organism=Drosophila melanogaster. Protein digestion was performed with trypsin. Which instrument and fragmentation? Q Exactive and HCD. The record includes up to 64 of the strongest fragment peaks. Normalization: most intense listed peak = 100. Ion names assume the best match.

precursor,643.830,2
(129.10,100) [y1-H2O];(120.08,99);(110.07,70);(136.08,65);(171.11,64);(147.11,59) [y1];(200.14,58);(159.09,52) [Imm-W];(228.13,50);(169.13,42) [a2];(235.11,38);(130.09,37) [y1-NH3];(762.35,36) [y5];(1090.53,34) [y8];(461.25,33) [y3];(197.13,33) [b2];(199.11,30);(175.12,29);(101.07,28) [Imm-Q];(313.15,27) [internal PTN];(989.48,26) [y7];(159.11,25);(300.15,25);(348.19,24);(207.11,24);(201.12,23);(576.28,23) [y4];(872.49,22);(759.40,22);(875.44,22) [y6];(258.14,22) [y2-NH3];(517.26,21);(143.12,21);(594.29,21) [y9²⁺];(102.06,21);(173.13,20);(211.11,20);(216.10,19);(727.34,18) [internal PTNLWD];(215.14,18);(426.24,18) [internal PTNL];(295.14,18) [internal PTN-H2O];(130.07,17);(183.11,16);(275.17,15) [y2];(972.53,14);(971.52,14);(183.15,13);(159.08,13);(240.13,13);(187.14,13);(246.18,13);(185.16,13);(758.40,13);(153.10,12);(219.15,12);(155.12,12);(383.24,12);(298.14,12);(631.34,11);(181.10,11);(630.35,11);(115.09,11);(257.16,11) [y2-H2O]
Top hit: VPTNLWDWQK
Confidence: confident, 99%
Not ruled out: none
Modifications: none; Elemental formula: C61H87N15O16; Monoisotopic mass: 1285.6455 Da; Matched intensity: 39%; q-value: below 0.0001; Protein match: Ribonucleoside-diphosphate reductase large subunit (RnrL, P48591)